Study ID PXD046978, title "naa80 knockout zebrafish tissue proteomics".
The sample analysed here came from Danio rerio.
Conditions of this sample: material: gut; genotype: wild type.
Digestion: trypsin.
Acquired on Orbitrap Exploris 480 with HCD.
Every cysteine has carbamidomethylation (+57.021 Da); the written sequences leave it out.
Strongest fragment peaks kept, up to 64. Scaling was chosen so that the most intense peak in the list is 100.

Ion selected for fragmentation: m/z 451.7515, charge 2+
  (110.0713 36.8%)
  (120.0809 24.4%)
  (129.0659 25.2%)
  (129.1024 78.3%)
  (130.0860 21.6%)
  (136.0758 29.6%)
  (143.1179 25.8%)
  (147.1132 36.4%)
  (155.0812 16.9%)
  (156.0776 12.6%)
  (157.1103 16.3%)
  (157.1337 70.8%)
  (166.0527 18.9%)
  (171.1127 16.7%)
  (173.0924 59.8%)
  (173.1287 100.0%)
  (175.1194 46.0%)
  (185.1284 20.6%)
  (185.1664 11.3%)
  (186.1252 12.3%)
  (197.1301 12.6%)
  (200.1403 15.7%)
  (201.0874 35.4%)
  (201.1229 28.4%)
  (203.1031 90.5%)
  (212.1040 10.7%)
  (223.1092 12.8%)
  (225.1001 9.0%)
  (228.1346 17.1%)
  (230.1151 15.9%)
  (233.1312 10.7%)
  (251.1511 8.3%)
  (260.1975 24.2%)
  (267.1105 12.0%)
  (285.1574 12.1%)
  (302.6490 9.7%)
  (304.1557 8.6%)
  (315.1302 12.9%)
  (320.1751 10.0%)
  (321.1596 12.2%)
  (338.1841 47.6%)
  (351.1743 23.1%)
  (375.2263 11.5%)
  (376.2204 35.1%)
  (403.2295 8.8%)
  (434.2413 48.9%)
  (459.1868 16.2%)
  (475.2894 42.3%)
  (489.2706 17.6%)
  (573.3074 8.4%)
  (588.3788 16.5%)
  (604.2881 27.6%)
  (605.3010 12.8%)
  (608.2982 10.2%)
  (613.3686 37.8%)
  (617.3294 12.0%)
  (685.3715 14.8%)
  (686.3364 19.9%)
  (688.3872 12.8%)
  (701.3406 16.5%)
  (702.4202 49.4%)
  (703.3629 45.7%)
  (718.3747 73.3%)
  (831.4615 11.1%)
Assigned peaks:
mz,ion
147.1132,y1 +K
260.1975,y2 +I
375.2263,y3 +D
489.2706,y4 +N
617.3294,y5 +Q
718.3747,y6 +T
831.4615,y7 +L
185.1284,b2 +AL
129.1024,y1-H2O
130.0860,y1-NH3
701.3406,y6-NH3
351.1743,y6-NH3++
157.1337,a2
459.1868,internal TQND
ID: ALTQNDIK, 99%
Mods: none
Molecular formula: C38H67N11O14
Calculated mass: 901.4869 Da
Precursor error: +1.7 ppm
Matched intensity: 26%
Bonds covered: 7 of 7
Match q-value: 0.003
Measured neutral mass: 901.488 Da
Specificity: one end was not made by the enzyme
Order not shown by the fragments: none